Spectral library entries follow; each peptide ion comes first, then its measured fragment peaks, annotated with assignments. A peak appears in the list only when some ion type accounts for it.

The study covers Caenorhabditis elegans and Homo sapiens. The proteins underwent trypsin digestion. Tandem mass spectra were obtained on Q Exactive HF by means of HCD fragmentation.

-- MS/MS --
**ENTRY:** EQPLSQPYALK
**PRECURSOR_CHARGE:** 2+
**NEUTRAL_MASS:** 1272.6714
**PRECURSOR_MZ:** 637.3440
m/z | intensidad | asignación
:-: | :-: | :-:
101.071 | 0.10 | immonium Q
102.055 | 0.55 | a1
129.103 | 0.27 | y1-H2O
130.087 | 0.18 | y1-NH3
136.076 | 0.13 | immonium Y
147.113 | 0.37 | y1
240.098 | 0.84 | b2-H2O
241.081 | 0.30 | b2-NH3
258.109 | 0.48 | b2
260.198 | 0.12 | y2
280.166 | 0.09 | int(PLS-H2O)
298.176 | 0.20 | int(PLS)
331.234 | 0.17 | y3
332.161 | 0.39 | int(PYA)
337.150 | 0.15 | b3-H2O
426.233 | 0.24 | int(QPLS)
445.244 | 0.19 | int(PYAL)
499.788 | 0.09 | y9-H2O 2+
508.793 | 0.37 | y9 2+
591.351 | 1.00 | y5
702.386 | 0.14 | y6-NH3
806.442 | 0.76 | y7
919.526 | 0.22 | y8
1016.578 | 0.88 | y9
Reliability: almost certain

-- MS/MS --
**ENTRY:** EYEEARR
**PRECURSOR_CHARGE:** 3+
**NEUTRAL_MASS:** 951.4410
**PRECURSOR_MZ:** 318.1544
m/z | intensidad | asignación
:-: | :-: | :-:
84.045 | 0.42 | immonium E-H2O
102.055 | 0.31 | a1
112.087 | 0.13 | immonium R-NH3
136.076 | 1.00 | immonium Y
158.092 | 0.04 | y1-NH3
175.119 | 0.32 | y1
193.118 | 0.04 | y3-NH3 2+
201.632 | 0.44 | y3 2+
257.148 | 0.13 | y4-H2O 2+
257.642 | 0.04 | y4-NH3 2+
265.119 | 0.06 | a2
266.153 | 0.35 | y4 2+
275.102 | 0.03 | b2-H2O
314.194 | 0.06 | y2-NH3
321.669 | 0.58 | y5-H2O 2+
330.674 | 0.82 | y5 2+
385.231 | 0.12 | y3-NH3
412.206 | 0.16 | y6 2+
486.232 | 0.05 | int(EEAR)
514.273 | 0.04 | y4-NH3
643.316 | 0.02 | y5-NH3
Reliability: almost certain

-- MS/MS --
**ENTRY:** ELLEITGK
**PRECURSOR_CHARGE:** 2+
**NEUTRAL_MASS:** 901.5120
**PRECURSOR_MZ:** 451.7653
m/z | intensidad | asignación
:-: | :-: | :-:
74.061 | 0.07 | immonium T
84.045 | 0.13 | immonium E-H2O
84.081 | 0.15 | immonium K-NH3
86.097 | 1.00 | immonium L/I
102.055 | 0.18 | a1
129.103 | 0.21 | y1-H2O
130.087 | 0.13 | y1-NH3
141.066 | 0.03 | int(TG-H2O)
147.113 | 0.24 | y1
159.077 | 0.03 | int(TG)
186.124 | 0.03 | y2-H2O
187.109 | 0.03 | y2-NH3
201.123 | 0.05 | y4-NH3 2+
204.135 | 0.14 | y2
215.139 | 0.35 | a2
225.123 | 0.05 | b2-H2O
243.134 | 0.16 | b2
305.182 | 0.19 | y3
338.210 | 0.02 | b3-H2O
418.266 | 0.10 | y4
529.298 | 0.04 | y5-H2O
547.309 | 0.10 | y5
660.393 | 0.07 | y6
Reliability: almost certain

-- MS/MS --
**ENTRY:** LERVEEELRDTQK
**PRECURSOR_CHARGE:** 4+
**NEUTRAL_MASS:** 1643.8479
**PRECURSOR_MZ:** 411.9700
m/z | intensidad | asignación
:-: | :-: | :-:
129.102 | 1.00 | y1-H2O
130.087 | 0.51 | y1-NH3
147.113 | 0.35 | y1
215.140 | 0.15 | a2
243.133 | 0.06 | b2
258.144 | 0.07 | y2-NH3
367.208 | 0.06 | int(ERV-H2O)
372.205 | 0.06 | y6-NH3 2+
376.220 | 0.11 | y3
380.720 | 0.23 | y6 2+
385.221 | 0.11 | int(ERV)
399.235 | 0.08 | b3
468.251 | 0.18 | y11 3+
486.264 | 0.06 | int(LRDT)
491.244 | 0.06 | y4
509.765 | 0.08 | y8 2+
511.262 | 0.57 | y12 3+
514.262 | 0.24 | int(ERVE)
615.311 | 0.34 | y10-NH3 2+
701.854 | 0.07 | y11 2+
885.431 | 0.06 | b7
Reliability: almost certain